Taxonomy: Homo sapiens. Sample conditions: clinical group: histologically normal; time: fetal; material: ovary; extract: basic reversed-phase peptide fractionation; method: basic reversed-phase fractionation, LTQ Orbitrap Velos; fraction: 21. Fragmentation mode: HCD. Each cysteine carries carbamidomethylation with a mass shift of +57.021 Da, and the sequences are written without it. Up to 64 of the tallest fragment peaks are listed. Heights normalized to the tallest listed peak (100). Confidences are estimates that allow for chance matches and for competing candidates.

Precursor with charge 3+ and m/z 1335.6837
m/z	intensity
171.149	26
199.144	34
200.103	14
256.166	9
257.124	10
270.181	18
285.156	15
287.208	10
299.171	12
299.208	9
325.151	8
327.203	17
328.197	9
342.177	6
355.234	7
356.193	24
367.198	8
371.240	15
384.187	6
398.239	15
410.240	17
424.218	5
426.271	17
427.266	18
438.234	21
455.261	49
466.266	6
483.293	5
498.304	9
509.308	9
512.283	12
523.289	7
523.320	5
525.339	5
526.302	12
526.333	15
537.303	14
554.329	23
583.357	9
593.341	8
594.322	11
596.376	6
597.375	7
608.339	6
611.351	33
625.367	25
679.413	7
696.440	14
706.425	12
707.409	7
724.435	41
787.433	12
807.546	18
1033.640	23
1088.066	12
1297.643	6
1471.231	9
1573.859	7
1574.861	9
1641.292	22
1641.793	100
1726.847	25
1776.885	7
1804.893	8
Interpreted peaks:
  371.24 y3 +PRV
  299.21 y5^2+ +LI
  807.55 y7 +PI
  1033.64 y9 +PE
  1573.86 y14
  787.43 y14^2+
  1088.07 y19^2+
  1641.29 y29^2+
  199.14 b2 +VV
  270.18 b3 +A
  398.24 b4 +Q
  455.26 b5 +G
  554.33 b6 +V
  611.35 b7 +G
  724.44 b8 +I
  438.23 b5-NH3
  537.30 b6-NH3
  593.34 b7-H2O
  594.32 b7-NH3
  706.43 b8-H2O
  707.41 b8-NH3
  171.15 a2
  427.27 a5
  526.33 a6
  583.36 a7
  696.44 a8
  200.10 internal AQ
  257.12 internal AQG
  285.16 internal QGV
  299.17 internal VAQ
  327.20 internal GVGI
  342.18 internal QGVG
  356.19 internal VAQG
  1574.86 y14 isotope
First choice: VVAQGVGIPEDSIFTMADRGECVPGEQEPEPILIPRV 0.90
Molecular formula: C175H282N46O57S2
From protein: Protein AMBP (AMBP, P02760)
Location: 167-203
Observed mass: 4004.029 Da